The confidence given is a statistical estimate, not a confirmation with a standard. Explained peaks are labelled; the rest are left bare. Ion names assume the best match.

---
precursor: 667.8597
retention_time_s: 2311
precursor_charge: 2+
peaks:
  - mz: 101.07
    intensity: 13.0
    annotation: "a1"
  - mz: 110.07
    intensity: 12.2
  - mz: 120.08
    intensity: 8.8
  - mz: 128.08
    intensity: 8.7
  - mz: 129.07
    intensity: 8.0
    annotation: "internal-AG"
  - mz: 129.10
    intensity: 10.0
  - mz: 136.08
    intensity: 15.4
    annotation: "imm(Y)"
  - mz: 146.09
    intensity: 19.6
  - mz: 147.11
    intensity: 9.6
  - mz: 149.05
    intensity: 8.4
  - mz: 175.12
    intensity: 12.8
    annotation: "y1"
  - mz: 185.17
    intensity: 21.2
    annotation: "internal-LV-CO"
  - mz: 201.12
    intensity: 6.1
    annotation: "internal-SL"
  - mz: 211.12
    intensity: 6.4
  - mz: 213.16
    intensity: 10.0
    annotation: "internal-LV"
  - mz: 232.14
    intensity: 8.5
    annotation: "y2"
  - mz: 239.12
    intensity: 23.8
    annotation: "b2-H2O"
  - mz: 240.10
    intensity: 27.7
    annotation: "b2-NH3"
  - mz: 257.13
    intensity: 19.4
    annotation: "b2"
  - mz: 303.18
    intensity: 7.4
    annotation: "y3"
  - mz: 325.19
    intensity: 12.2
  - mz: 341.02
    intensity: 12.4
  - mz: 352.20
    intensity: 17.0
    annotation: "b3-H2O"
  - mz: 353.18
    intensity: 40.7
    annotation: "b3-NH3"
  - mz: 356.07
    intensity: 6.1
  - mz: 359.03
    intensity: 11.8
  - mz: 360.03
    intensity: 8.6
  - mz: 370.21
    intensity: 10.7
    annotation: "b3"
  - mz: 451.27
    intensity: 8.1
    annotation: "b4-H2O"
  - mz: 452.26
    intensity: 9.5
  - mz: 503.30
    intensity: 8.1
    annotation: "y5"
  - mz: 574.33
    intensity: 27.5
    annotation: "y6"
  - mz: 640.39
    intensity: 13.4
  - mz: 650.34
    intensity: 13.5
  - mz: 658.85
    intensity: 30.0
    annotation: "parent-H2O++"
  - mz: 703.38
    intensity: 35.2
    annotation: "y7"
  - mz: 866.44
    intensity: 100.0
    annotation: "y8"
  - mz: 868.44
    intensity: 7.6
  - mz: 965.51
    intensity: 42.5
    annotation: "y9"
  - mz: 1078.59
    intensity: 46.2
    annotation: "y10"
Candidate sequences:
#1 QQLVYEASLAGR (99%)
Modifications: none | Chemical formula: C58H95N17O19 | Calculated monoisotopic mass: 1333.6990 Da | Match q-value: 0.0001 | Residues the ladder does not order: S8-L9

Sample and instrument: The sample is from Saccharomyces cerevisiae. Sample details: material: mitochondria; genotype: fmp40 deletion; method: Orbitrap Exploris 480, DDA positive mode. Proteolysis: trypsin. Which fragmentation method? HCD.